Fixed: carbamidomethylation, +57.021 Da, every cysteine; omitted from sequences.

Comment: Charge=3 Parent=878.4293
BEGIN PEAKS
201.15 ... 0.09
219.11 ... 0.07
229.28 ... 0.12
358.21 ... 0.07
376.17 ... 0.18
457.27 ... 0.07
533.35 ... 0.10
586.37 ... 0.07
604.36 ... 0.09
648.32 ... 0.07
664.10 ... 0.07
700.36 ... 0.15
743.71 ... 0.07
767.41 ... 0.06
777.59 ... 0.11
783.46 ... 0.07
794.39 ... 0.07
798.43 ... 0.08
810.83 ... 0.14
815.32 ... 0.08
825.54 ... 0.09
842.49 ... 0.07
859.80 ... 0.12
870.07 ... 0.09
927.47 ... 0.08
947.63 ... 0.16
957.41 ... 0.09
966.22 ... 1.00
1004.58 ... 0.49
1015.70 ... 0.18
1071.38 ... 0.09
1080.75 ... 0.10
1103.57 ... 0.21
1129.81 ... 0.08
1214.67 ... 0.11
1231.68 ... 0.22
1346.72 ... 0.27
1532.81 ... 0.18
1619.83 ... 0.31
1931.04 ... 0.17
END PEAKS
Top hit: EVFVEVPDVSWDQVGGLEDTKER
Certainty: 99%
Alternative assignments: nothing close
Formula: C116H177N29O41
Calculated mass: 2632.2657 Da
Error: +0.1 ppm
Share of listed intensity explained: 83%
Observed mass: 2632.266 Da
Residues the ladder does not order: E1-V2, V4-E5, P7-D8, G16-L17, T20-R23
Assignments: a2 201.15, b2 229.28, b3-H2O 358.21, b3 376.17, b4-H2O 457.27, y4 533.35, b5-H2O 586.37, b5 604.36, y5 648.32, y6 777.59, b7-NH3 783.46, y14 2+ 810.83, b14 2+ 815.32, y15 2+ 859.80, y8 947.63, y17-NH3 2+ or y17-H2O 2+ 957.41, y17 2+ 966.22, y9 1004.58, y18 2+ 1015.70, y19-H2O 2+ or y19-NH3 2+ 1071.38, y10 1103.57, y20 2+ 1129.81, y11-NH3 1214.67, y11 1231.68, y12 1346.72, y13 1532.81, y14 1619.83, y17 1931.04

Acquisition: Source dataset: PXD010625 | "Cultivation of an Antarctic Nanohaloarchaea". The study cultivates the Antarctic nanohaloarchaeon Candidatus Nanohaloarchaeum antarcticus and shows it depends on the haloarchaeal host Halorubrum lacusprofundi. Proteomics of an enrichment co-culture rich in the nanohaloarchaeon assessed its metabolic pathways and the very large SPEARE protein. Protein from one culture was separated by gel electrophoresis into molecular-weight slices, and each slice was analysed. Sample conditions: run type: fraction series; organism: Candidatus Nanohaloarchaeum antarcticus with Halorubrum lacusprofundi (enrichment co-culture); material: cells (whole cell protein extract); extract: SDS-PAGE gel slice, in-gel trypsin digest; fraction: gel slice 95-175 kDa. The proteins underwent trypsin digestion. Data were collected on Orbitrap Fusion Lumos. Expect fragment mass errors of up to 0.5 m/z.